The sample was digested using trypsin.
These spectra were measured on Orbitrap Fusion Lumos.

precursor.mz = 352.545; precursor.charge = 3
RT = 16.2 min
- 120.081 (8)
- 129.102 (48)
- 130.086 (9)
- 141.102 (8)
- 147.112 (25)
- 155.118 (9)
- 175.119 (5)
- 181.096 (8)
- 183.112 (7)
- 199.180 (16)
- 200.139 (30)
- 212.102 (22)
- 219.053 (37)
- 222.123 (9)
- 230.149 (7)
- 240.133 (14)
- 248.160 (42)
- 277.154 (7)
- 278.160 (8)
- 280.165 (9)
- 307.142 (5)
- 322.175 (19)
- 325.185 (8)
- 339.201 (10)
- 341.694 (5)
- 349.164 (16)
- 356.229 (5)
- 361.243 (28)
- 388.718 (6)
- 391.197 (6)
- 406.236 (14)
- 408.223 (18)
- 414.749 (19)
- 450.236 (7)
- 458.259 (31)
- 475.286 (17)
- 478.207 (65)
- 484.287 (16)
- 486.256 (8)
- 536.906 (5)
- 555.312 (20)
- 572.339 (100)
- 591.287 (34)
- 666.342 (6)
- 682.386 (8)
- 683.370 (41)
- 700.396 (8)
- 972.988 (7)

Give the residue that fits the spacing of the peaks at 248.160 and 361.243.
Spacing 113.083 -> leucine or isoleucine (L/I), residue mass 113.084.

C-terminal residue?
K (lysine).

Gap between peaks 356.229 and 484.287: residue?
The gap amounts to 128.058; the matching residue is glutamine (Q) at residue mass 128.059.

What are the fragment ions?
129.102	y1-H2O+
130.086	y1-NH3+
147.112	y1+
200.139	a2+
212.102	PN internal
230.149	y2-H2O+
248.160	y2+
278.160	y5-NH3++
325.185	PNL internal
339.201	b3-NH3+
341.694	y6-H2O++
356.229	b3+
361.243	y3+
406.236	y7-NH3++
414.749	y7++
458.259	y4-NH3+
475.286	y4+
484.287	b4+
555.312	y5-NH3+
572.339	y5+
682.386	y6-H2O+
683.370	y6-NH3+
700.396	y6+

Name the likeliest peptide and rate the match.
NLKQPNLTK
Conf.: 99%

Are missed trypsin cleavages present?
1 missed: after K3.

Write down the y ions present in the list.
y1, y2, y3, y4, y5, y6 and y7.